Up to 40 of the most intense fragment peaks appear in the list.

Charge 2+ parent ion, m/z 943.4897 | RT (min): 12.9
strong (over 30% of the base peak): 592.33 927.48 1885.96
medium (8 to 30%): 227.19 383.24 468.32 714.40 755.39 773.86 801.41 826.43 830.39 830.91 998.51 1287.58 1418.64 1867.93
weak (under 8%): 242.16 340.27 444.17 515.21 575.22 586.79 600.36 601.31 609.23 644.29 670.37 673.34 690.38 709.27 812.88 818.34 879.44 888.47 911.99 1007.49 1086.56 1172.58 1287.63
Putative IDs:
* LLLQMDSSATAYGSTLSK, very strong, 99%
Chemical formula: C81H136N20O29S
Matched intensity: 65%
Cleavages seen: 11 of 17
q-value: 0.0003
Order not shown by the fragments: G13-K18
Identified fragments: {"precursor+": 1885.96, "y6+": 592.33, "y9+": 927.48, "y7+": 755.39, "y8+": 826.43, "y10+": 998.51, "b4+": 468.32, "y16++": 830.39, "b7+": 801.41, "b6+": 714.40, "y14+": 1418.64, "y15++": 773.86, "y13+": 1287.63, "y12++": 586.79, "y12+": 1172.58, "b3+": 340.27}

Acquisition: Enzymatic digestion was performed using trypsin.